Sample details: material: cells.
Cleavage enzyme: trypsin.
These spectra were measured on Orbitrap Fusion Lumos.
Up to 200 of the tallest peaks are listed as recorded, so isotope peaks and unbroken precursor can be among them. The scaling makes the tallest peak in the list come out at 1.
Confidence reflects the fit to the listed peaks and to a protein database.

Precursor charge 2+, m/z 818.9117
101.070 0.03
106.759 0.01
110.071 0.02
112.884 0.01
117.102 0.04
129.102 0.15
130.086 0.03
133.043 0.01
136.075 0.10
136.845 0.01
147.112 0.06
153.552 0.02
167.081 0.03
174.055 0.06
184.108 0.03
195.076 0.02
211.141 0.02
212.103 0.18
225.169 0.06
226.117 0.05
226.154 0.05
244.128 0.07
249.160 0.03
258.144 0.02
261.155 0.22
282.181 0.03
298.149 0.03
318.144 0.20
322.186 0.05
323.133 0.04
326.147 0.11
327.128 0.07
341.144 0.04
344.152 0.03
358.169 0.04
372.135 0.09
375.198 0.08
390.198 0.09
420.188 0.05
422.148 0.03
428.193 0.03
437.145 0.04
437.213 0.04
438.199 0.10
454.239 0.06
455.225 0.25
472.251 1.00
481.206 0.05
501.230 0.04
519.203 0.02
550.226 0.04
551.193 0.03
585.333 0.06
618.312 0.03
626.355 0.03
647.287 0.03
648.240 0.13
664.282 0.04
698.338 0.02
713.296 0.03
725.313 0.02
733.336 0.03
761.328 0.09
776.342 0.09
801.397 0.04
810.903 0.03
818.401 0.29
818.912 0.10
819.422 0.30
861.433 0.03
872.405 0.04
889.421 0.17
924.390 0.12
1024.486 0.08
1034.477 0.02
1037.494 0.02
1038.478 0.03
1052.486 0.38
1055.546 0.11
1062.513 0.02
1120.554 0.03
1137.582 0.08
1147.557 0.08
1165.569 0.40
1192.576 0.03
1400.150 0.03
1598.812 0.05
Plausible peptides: {"KPNC[Carbamidomethyl]FELYIPNNK": "very strong"}
PTMs: carbamidomethylation on C4
Theoretical neutral mass: 1635.8079 Da
Error: +0.6 ppm
Share of listed intensity explained: 63%
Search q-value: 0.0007
Peak labels: y1+ +K (147.112); y2+ +N (261.155); y3+ +N (375.198); y4+ +P (472.251); y5+ +I (585.333); y9+ (1137.582); b2+ +KP (226.154); b5+ +NC[Carbamidomethyl]F (647.287); b6+ +E (776.342); b7+ +L (889.421); b8+ +Y (1052.486); b9+ +I (1165.569); y1-H2O+ (129.102); y1-NH3+ (130.086); y2-NH3+ (244.128); y3-NH3+ (358.169); y4-H2O+ (454.239); y4-NH3+ (455.225); y9-NH3+ (1120.554); b3-H2O+ (322.186); b7-NH3+ (872.405); b8-H2O+ (1034.477); b9-H2O+ (1147.557); a8+ (1024.486); p++ (818.912); int(PN-CO) (184.108); int(PN) (212.103); int(PNN) (326.147); int(PNC[Carbamidomethyl]) (372.135); int(NC[Carbamidomethyl]F) (422.148); int(C[Carbamidomethyl]FE) (437.145); int(PNC[Carbamidomethyl]F) (519.203); int(NC[Carbamidomethyl]FE) (551.193); int(PNC[Carbamidomethyl]FE) (648.240); int(PNC[Carbamidomethyl]FEL) (761.328); immonium C(cam) (133.043); immonium Y (136.075)